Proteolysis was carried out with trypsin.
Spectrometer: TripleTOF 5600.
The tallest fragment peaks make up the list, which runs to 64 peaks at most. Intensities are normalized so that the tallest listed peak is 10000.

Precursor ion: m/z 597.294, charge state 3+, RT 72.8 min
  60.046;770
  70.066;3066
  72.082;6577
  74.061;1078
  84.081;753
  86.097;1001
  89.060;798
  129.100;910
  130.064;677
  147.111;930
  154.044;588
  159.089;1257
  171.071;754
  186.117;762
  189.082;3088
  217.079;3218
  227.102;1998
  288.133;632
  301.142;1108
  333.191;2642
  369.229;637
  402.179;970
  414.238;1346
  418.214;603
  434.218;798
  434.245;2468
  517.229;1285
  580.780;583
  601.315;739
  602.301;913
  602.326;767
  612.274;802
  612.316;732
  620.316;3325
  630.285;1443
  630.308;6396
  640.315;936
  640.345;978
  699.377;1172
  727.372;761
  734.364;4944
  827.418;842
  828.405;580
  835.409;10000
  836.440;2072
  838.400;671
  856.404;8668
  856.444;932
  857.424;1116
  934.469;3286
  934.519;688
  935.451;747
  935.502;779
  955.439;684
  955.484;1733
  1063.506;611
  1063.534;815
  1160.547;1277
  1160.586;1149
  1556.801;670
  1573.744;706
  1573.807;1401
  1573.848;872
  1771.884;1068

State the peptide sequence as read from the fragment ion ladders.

For the precursor at m/z 597.294 in charge state 3+, the neutral mass is 1788.860 Da.

From a start of water plus a proton (19.018), the y ions read from the C-terminal end:
y1 147.111: +128.093 = K
y2 333.191: +186.080 = W
y3 434.245: +101.054 = T
y4 620.316: +186.071 = W
y5 734.364: +114.048 = N
y6 835.409: +101.045 = T
y7 934.469: +99.060 = V
y 1573.807: +639.338 = a gap of unknown composition
From the final y ion to the whole peptide (MH+): 216.06 = tentatively D + T, or E + S, order unknown

The b ions, taken from the N-terminus, build up from a proton (1.007):
b2 217.079: +216.072 = tentatively D + T, or E + S, order unknown
b 517.229: +300.150 = a gap of unknown composition
b 630.308: +113.079 = L/I
b 727.372: +97.064 = P
b 856.404: +129.032 = E
b 955.484: +99.080 = V

What the steps support is [216.072][300.150]LPEVTNWTWK; they leave the rest open. Mass does not tell L from I, so L stands for either.

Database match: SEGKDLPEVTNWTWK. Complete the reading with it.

216.072 = SE (calculated 216.075)
300.150 = GKD (calculated 300.143)
The peptide's calculated mass is 1788.868 Da.

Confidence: very strong
Marked peaks: a_1 60.046, P immonium 70.066, V immonium 72.082, y_1^2+ 74.061, K-NH3 immonium 84.081, L/I immonium 86.097, y_1-H2O 129.100, y_1 147.111, a_2 189.082, b_2 217.079, internal PE 227.102, internal WT 288.133, y_2 333.191, internal TNW 402.179, internal GKDL 414.238, y_6^2+ 418.214, y_3 434.245, b_5 517.229, y_9^2+ 580.780, y_4-H2O 602.301, b_6-H2O 612.316, y_4 620.316, b_6 630.308, a_7 699.377, b_7 727.372, y_5 734.364, a_8 828.405, y_6 835.409, b_8-H2O 838.400, b_8 856.404, y_7 934.469, b_9 955.484, y_8 1063.534, y_9 1160.586, y_13-NH3 1556.801, y_13 1573.807